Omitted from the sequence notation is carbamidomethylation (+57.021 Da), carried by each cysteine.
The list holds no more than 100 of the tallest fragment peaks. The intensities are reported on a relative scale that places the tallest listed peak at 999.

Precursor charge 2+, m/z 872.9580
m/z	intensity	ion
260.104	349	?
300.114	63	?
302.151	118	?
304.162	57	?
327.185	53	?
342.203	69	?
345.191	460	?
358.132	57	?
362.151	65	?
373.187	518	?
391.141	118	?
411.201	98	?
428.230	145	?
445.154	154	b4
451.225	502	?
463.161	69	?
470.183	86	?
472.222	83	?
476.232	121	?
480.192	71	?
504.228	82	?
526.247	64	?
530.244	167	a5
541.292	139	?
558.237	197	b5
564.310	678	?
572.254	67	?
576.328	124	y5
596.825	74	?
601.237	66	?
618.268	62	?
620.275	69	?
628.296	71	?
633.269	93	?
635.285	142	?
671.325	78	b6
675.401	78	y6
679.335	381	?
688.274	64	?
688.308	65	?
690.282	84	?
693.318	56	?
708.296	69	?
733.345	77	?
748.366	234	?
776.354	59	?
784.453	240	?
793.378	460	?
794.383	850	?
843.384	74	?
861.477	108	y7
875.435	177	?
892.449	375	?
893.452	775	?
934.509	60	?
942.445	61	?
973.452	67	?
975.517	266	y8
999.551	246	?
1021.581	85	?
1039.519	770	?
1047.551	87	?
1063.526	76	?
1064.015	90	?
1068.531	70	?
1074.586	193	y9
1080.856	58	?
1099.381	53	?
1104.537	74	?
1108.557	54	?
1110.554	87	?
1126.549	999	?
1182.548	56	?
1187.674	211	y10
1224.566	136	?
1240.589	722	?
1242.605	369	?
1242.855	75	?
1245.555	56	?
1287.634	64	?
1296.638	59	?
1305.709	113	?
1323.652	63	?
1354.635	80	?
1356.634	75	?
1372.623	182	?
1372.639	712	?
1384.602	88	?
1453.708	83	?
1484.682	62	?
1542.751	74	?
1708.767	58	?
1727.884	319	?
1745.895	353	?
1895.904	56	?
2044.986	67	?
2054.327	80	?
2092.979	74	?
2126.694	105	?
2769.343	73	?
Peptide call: VN[Deamidated]DDIIVNWVNTTLK
Certainty: probable
Elemental formula: C78H125N19O26
Calculated mass: 1743.9043 Da
Precursor error: -1.6 ppm
Intensity explained: 9%
Bond coverage: 7 of 14
From protein: Plastin-2 (Lcp1, Q61233)
Residues: 516-530

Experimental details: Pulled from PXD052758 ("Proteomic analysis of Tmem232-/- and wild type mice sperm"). Sample organism: Mus musculus. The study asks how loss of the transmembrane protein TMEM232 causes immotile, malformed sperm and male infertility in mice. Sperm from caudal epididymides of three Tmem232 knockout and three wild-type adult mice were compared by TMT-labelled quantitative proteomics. Sample conditions: material: sperm from caudal epididymis; time: 8 weeks old; multiplexed genotypes: Tmem232 knockout and wild type. Peptides were produced with trypsin as the protease. Source instrument: timsTOF Pro. Processing: isotope clusters collapsed and converted to charge 1; other peaks left as measured.